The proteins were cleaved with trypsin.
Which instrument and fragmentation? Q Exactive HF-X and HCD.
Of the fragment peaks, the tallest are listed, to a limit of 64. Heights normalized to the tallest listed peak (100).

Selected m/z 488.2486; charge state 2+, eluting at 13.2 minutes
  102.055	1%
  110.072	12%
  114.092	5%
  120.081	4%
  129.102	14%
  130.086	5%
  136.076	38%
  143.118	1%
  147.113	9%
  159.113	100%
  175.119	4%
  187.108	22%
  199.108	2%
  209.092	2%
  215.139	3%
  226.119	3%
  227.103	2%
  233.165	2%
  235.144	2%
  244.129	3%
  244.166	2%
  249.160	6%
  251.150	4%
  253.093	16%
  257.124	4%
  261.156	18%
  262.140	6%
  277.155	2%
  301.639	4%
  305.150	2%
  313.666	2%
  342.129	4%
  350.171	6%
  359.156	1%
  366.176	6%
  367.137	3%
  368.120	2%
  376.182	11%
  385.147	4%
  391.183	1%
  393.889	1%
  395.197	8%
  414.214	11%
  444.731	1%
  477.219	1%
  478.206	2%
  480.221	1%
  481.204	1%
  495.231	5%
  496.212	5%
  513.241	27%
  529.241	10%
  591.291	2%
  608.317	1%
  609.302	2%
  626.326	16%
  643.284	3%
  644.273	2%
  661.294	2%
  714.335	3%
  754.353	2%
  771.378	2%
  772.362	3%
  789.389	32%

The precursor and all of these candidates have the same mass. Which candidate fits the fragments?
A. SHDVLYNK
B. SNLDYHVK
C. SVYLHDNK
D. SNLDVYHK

Candidate C. Matched b and y ions by option: 3 for A, 2 for B, 12 for C and 2 for D.

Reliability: very high
Explained peaks:
- 147.113: y1 +K
- 261.156: y2 +N
- 376.182: y3 +D
- 513.241: y4 +H
- 257.124: y4^2+
- 626.326: y5 +L
- 313.666: y5^2+
- 789.389: y6 +Y
- 395.197: y6^2+
- 444.731: y7^2+ +V
- 187.108: b2 +SV
- 350.171: b3 +Y
- 129.102: y1-H2O
- 130.086: y1-NH3
- 244.129: y2-NH3
- 359.156: y3-NH3
- 495.231: y4-H2O
- 496.212: y4-NH3
- 608.317: y5-H2O
- 609.302: y5-NH3
- 305.150: y5-NH3^2+
- 771.378: y6-H2O
- 772.362: y6-NH3
- 159.113: a2
- 249.160: internal YL-CO
- 251.150: internal LH
- 253.093: internal HD
- 277.155: internal YL
- 366.176: internal LHD
- 367.137: internal HDN
- 414.214: internal YLH
- 480.221: internal LHDN
- 529.241: internal YLHD
- 110.072: imm. H
- 136.076: imm. Y